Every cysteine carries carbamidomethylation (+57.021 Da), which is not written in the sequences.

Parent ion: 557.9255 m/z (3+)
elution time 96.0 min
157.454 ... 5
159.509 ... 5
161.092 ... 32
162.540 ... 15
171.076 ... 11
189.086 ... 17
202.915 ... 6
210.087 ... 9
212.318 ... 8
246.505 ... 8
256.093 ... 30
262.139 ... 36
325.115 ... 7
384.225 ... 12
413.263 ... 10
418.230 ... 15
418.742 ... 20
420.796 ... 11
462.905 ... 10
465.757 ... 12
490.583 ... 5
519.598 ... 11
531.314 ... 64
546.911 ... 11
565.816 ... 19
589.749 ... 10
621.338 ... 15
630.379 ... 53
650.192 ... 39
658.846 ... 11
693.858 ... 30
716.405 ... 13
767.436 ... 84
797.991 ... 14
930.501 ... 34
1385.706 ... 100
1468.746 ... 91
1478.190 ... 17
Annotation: 262.139 y2 +DK, 418.230 y4 +GV, 531.314 y5 +L, 630.379 y6 +V, 767.436 y7 +H, 384.225 y7²⁺, 930.501 y8 +Y, 465.757 y8²⁺, 565.816 y10²⁺ +SL, 658.846 y12²⁺ +GE, 189.086 b2 +ST, 621.338 y11-H2O²⁺, 1385.706 y13-H3PO4, 171.076 b2-H2O, 161.092 a2
Peptide: STS[Phospho]GESLYHVLGVDK
Probability: 70%
Other possibilities: S[Phospho]TSGESLYHVLGVDK (confidence 20%); ST[Phospho]SGESLYHVLGVDK (confidence 10%)
Localization is not certain.
Precursor neutral mass: 1670.755 Da

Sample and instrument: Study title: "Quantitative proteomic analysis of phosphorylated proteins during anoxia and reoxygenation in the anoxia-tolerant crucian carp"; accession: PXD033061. Source organism: Carassius carassius. Recorded for this sample: material: brain; extract: phosphopeptides (TiO2 enrichment). The digest was prepared with trypsin. Acquisition was done on Q Exactive.